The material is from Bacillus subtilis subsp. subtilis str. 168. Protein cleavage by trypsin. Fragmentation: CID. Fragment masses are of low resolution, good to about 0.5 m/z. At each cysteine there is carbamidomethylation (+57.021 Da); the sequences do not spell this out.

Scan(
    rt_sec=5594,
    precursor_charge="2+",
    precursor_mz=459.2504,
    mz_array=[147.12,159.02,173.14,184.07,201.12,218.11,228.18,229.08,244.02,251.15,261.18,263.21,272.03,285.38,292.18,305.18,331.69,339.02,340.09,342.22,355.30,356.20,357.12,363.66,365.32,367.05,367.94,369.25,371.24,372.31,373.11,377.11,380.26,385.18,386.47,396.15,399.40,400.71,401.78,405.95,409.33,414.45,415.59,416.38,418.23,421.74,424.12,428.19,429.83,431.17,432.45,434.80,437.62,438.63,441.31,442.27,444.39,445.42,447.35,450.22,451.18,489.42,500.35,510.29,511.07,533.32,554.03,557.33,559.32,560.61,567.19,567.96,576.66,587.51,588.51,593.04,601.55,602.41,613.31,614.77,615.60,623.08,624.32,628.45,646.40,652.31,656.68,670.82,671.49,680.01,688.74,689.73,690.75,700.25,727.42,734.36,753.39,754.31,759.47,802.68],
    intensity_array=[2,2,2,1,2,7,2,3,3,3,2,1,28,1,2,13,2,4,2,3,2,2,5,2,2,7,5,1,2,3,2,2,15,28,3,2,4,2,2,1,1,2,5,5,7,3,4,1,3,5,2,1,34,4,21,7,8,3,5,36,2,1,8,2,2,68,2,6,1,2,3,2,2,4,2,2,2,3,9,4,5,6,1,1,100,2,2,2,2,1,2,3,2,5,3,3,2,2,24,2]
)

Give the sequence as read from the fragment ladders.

The precursor is at m/z 459.2504, its charge is 2+, and its neutral mass is 916.486 Da.

The y-ion series, read from the C-terminus, with a start of 19.018 (water plus a proton):
y2 218.11: +199.09 = a gap that could be A + K/Q
y3 305.18: +87.07 = S
y4 418.23: +113.05 = L/I
y5 533.32: +115.09 = D
y6 646.40: +113.08 = L/I
y7 759.47: +113.07 = L/I
What is left from the last y ion to MH+: 158.02 = a gap that could be A + S, or G + T

b series, N-terminal residue first, counted from a proton (1.007):
b2 272.03: +271.02 = a gap that could be D + R
b3 385.18: +113.15 = L/I
b4 500.35: +115.17 = D
b5 613.31: +112.96 = L/I
b6 700.25: +86.94 = S
Spacing between the final b ion and MH+ minus water: 199.23 = a gap that could be A + K/Q

Reading, N- to C-terminus: (158.02 Da)LLDLS(199.09 Da) (unresolved stretches are given as masses). Any L could be I.

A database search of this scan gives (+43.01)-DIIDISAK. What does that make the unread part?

The gap of 158.02 is (+43.01)-D, calculated 158.033.
The gap of 199.09 is AK, calculated 199.132.
Its calculated mass is 916.487 Da, and the precursor gives 916.486.

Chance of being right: 85%
Fragment matches: y2 218.11, b2 272.03, y3 305.18, a3 357.12, y7 2+ 380.26, b3 385.18, y4 418.23, precursor-H2O 2+ 450.22, b4 500.35, y5 533.32, b5 613.31, y6 646.40, b6 700.25, b7-H2O 753.39, y7 759.47